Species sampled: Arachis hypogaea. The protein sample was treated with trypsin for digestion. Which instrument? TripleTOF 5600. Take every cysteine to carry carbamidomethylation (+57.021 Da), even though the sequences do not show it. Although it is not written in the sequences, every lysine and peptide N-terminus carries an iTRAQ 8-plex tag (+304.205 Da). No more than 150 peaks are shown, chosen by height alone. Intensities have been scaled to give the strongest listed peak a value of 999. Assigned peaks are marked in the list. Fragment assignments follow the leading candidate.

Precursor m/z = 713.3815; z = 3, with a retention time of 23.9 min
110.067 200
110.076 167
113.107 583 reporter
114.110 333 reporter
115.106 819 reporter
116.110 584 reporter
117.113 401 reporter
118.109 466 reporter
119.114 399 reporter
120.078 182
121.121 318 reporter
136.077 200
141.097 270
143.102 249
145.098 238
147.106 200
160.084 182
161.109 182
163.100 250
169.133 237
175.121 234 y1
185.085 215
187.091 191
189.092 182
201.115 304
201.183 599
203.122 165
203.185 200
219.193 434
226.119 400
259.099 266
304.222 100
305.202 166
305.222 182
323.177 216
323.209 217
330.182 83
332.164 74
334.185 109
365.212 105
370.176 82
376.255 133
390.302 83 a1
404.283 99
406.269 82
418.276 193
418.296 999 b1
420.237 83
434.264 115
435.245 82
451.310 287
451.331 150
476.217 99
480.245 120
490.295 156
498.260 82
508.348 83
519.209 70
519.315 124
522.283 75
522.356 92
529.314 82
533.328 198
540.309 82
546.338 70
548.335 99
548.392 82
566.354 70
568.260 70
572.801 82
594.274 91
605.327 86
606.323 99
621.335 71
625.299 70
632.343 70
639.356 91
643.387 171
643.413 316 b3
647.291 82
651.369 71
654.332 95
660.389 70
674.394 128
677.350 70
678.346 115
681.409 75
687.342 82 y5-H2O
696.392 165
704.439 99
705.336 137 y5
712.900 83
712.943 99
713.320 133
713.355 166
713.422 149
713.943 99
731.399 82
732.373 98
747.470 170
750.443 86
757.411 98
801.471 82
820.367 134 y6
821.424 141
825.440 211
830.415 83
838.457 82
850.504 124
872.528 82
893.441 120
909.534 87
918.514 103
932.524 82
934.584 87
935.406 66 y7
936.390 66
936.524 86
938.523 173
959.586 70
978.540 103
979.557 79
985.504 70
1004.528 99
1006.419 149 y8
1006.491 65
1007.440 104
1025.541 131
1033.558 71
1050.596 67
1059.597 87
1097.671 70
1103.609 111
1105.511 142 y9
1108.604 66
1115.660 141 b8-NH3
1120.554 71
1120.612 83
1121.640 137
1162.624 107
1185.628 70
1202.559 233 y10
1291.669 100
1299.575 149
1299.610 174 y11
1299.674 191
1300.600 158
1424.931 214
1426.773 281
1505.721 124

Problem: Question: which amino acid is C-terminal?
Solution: It is arginine (R).

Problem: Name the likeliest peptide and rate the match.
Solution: IPQPVPPVADDCEQLR
Est. probability: 99%

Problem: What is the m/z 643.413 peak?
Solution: That's b3 at m/z 643.413, in other words the first 3 residues (IPQ), charge 1+.

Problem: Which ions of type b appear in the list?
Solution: b1 and b3.

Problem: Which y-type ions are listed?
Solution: y1, y5, y6, y7, y8, y9, y10 and y11.